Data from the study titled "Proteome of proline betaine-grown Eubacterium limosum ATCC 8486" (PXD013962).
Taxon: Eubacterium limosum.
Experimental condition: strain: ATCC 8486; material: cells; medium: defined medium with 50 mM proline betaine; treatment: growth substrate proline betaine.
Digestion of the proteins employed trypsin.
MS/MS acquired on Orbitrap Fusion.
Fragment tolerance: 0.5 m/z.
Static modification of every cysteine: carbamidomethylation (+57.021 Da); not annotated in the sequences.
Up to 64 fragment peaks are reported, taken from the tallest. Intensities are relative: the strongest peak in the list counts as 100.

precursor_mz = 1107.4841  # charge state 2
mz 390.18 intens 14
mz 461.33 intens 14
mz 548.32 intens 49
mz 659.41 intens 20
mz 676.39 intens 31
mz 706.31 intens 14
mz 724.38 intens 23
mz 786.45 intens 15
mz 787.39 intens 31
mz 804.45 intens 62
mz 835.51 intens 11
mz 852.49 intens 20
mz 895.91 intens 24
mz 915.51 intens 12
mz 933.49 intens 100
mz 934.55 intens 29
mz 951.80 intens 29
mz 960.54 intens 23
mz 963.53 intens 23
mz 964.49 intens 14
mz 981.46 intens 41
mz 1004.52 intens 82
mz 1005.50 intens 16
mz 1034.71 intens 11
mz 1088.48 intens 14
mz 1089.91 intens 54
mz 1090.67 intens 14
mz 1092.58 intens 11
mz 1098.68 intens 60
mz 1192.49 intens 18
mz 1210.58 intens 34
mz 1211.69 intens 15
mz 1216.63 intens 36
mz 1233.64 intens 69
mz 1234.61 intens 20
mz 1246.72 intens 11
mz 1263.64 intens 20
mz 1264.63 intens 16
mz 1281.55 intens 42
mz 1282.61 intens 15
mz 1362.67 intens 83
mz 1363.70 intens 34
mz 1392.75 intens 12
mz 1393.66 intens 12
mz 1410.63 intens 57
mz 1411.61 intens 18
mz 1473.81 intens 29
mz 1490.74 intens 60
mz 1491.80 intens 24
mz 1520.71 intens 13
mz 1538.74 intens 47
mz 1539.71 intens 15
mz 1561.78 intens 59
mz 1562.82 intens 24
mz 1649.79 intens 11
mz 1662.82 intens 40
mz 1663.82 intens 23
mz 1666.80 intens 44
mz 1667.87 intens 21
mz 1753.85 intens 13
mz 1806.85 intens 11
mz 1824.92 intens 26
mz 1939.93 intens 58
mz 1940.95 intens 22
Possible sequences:
  MYEQTAQEQTAEQQSADQK - very strong
Molecular formula: C89H140N26O38S | Theoretical neutral mass: 2212.9543 Da | Error: -0.3 ppm | Matched intensity: 91% | Backbone bonds with an ion: 15 of 18 | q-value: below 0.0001 | From protein: Chaperone protein DnaK (dnaK, A0AAC9QTZ0) | Location: 575-593 | Neutral mass: 2212.954 Da | Order not fixed by the main ion series: M1-Y2, Q9-T10, Q18-K19
Peak annotations:
mz 390.18 intens 14 "y3"
mz 461.33 intens 14 "y4"
mz 548.32 intens 49 "y5"
mz 659.41 intens 20 "y6-NH3"
mz 676.39 intens 31 "y6"
mz 706.31 intens 14 "b6-H2O"
mz 724.38 intens 23 "b6"
mz 786.45 intens 15 "y7-H2O"
mz 787.39 intens 31 "y7-NH3"
mz 804.45 intens 62 "y7"
mz 835.51 intens 11 "b7-NH3"
mz 852.49 intens 20 "b7"
mz 895.91 intens 24 "y16 2+"
mz 915.51 intens 12 "y8-H2O"
mz 933.49 intens 100 "y8"
mz 934.55 intens 29 "y8 isotope"
mz 951.80 intens 29 "unassigned"
mz 960.54 intens 23 "y17 2+"
mz 963.53 intens 23 "b8-H2O"
mz 964.49 intens 14 "unassigned"
mz 981.46 intens 41 "b8"
mz 1004.52 intens 82 "y9"
mz 1005.50 intens 16 "y9 isotope"
mz 1034.71 intens 11 "unassigned"
mz 1088.48 intens 14 "y10-NH3"
mz 1089.91 intens 54 "unassigned"
mz 1090.67 intens 14 "unassigned"
mz 1092.58 intens 11 "b9-NH3"
mz 1098.68 intens 60 "precursor-H2O 2+"
mz 1192.49 intens 18 "b10-H2O"
mz 1210.58 intens 34 "b10"
mz 1211.69 intens 15 "b10 isotope"
mz 1216.63 intens 36 "y11-NH3"
mz 1233.64 intens 69 "y11"
mz 1234.61 intens 20 "y11 isotope"
mz 1246.72 intens 11 "unassigned"
mz 1263.64 intens 20 "b11-H2O"
mz 1264.63 intens 16 "b11-H2O isotope"
mz 1281.55 intens 42 "b11"
mz 1282.61 intens 15 "b11 isotope"
mz 1362.67 intens 83 "y12"
mz 1363.70 intens 34 "y12 isotope"
mz 1392.75 intens 12 "unassigned"
mz 1393.66 intens 12 "b12-NH3"
mz 1410.63 intens 57 "b12"
mz 1411.61 intens 18 "b12 isotope"
mz 1473.81 intens 29 "unassigned"
mz 1490.74 intens 60 "y13"
mz 1491.80 intens 24 "y13 isotope"
mz 1520.71 intens 13 "b13-H2O"
mz 1538.74 intens 47 "b13"
mz 1539.71 intens 15 "b13 isotope"
mz 1561.78 intens 59 "y14"
mz 1562.82 intens 24 "y14 isotope"
mz 1649.79 intens 11 "b14-NH3"
mz 1662.82 intens 40 "y15"
mz 1663.82 intens 23 "y15 isotope"
mz 1666.80 intens 44 "b14"
mz 1667.87 intens 21 "b14 isotope"
mz 1753.85 intens 13 "b15"
mz 1806.85 intens 11 "b16-H2O"
mz 1824.92 intens 26 "b16"
mz 1939.93 intens 58 "b17"
mz 1940.95 intens 22 "b17 isotope"